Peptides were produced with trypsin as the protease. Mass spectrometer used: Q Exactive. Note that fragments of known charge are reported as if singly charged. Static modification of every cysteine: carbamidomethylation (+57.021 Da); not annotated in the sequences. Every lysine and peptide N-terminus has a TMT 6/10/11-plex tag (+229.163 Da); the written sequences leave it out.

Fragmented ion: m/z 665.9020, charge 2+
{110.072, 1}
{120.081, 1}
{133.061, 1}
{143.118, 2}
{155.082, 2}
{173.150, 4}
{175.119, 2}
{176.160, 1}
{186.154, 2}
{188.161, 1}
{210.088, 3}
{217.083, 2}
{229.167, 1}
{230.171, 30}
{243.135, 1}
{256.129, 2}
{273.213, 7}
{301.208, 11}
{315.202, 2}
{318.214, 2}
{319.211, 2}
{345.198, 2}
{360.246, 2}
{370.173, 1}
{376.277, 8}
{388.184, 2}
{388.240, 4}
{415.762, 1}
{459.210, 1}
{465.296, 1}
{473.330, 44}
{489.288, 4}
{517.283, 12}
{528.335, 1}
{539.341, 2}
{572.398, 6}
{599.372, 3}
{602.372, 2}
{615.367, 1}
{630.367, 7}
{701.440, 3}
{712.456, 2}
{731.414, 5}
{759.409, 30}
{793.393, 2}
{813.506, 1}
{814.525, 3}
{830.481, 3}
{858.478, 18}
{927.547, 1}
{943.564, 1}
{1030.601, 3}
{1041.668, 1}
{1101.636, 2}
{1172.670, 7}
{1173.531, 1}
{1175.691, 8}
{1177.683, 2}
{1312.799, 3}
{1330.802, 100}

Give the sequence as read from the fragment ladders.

A neutral mass of 1329.789 Da follows from the precursor at m/z 665.9020 with charge 2+.

y ladder, starting at 19.018 for water plus a proton, read from the C-terminus:
y1 376.277: +357.259 = K(+229.16)
y2 473.330: +97.053 = P
y3 572.398: +99.068 = V
y4 701.440: +129.042 = E
y5 814.525: +113.085 = L/I
y6 943.564: +129.039 = E
y7 1030.601: +87.037 = S
Taking the last y ion from MH+ leaves 300.20 = A with the terminal +229.16

b series, read from the N-terminus, beginning at a proton (1.007):
b1 301.208: +300.201 = A with the terminal +229.16
b2 388.240: +87.032 = S
b3 517.283: +129.043 = E
b4 630.367: +113.084 = L/I
b5 759.409: +129.042 = E
b6 858.478: +99.069 = V
Interval from the last b ion to the full peptide (MH+ less H2O): 454.31 = a mass that would fit K(+229.16) + P

Peptide: ASELEVPK | calculated mass: 1329.791 Da. The mass differences alone cannot distinguish L from I.

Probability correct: 99%
Peak assignments:
- int. SE, 217.083
- tag ion, 230.171
- int. EL, 243.135
- a1, 273.213
- b1, 301.208
- a2, 360.246
- y1, 376.277
- b2, 388.240
- int. SELE, 459.210
- y2, 473.330
- a3, 489.288
- b3, 517.283
- y3, 572.398
- a4, 602.372
- b4, 630.367
- y4, 701.440
- a5, 731.414
- b5, 759.409
- y5, 814.525
- a6, 830.481
- b6, 858.478
- y6, 943.564
- y7, 1030.601
- precursor, 1330.802